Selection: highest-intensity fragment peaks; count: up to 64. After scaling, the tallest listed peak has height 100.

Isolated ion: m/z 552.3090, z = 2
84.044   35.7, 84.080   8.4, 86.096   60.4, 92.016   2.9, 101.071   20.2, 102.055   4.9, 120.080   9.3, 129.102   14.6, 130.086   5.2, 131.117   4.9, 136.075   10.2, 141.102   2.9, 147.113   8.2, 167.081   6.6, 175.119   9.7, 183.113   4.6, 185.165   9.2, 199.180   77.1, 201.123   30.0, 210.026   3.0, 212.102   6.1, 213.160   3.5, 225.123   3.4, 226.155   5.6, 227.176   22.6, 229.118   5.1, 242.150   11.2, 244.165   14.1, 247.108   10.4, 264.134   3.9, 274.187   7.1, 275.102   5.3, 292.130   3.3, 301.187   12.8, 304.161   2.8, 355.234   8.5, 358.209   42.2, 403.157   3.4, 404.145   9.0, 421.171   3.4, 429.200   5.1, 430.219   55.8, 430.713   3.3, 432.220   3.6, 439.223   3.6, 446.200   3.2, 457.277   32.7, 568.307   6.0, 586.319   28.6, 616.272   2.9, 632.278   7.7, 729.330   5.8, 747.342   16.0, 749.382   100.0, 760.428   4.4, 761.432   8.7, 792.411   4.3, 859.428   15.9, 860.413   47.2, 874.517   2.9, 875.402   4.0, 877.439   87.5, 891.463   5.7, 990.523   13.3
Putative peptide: LLQYEVGGPK 0.99
Theoretical neutral mass: 1102.6023 Da; Bonds covered: 9 of 9; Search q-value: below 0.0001; Organism: Pisum sativum; Stretches of unproven order: none
Annotated peaks:
imm(E-18)	84.044
imm(K-17)	84.080
imm(L/I)	86.096
imm(Q)	101.071
imm(E)	102.055
y1-18	129.102
y1-17	130.086
imm(Y)	136.075
y1	147.113
a2	199.180
internal EV-28	201.123
internal GGP	212.102
y2-18	226.155
b2	227.176
internal EV	229.118
internal LQ	242.150
y2	244.165
internal QY-28	264.134
internal QY	292.130
y3	301.187
b3	355.234
y4	358.209
internal QYE	421.171
y8-18^2	430.219
y8-17^2	430.713
y8^2	439.223
y5	457.277
y6-18	568.307
y6	586.319
y7	749.382
y8-18	859.428
y8-17	860.413
y8	877.439
y9	990.523

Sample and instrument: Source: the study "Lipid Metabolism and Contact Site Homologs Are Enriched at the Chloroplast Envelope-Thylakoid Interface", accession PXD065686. The sample was sourced from Lathyrus oleraceus. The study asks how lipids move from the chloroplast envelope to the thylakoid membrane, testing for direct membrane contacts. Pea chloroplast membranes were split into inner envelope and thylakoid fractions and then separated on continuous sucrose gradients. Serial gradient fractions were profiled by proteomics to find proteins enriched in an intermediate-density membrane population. The sample: material: chloroplast membrane fraction; extract: sucrose gradient membrane fraction, in-gel tryptic digest. Enzyme: trypsin. Recorded on Orbitrap Eclipse.